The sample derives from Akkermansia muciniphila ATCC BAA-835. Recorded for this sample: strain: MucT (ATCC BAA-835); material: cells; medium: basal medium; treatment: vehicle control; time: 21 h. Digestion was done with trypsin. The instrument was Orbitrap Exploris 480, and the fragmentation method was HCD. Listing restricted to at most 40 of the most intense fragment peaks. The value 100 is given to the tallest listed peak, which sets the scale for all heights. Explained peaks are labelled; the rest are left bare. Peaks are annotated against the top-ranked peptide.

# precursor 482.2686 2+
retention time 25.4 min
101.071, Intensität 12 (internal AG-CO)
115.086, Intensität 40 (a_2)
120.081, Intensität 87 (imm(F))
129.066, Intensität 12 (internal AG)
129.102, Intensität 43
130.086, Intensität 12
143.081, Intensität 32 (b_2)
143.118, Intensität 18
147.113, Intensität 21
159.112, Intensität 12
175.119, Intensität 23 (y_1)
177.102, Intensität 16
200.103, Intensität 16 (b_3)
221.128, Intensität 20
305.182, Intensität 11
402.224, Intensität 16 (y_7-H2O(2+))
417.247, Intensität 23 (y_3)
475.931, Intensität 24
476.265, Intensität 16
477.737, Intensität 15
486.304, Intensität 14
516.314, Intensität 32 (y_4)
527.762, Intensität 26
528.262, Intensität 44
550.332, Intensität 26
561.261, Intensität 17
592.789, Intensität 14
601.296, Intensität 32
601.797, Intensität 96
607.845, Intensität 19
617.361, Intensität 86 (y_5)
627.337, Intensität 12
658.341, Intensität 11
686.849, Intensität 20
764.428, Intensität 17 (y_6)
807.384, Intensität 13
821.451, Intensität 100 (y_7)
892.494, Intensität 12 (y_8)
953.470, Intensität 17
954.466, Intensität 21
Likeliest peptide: AAGFTVLER
Estimated probability: 99%
Calculated monoisotopic mass: 962.5185 Da
Precursor error: +4.3 ppm
Intensity explained: 46%
Bond coverage: 7 of 8
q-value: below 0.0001
Taxon: Akkermansia muciniphila
Measured neutral mass: 962.523 Da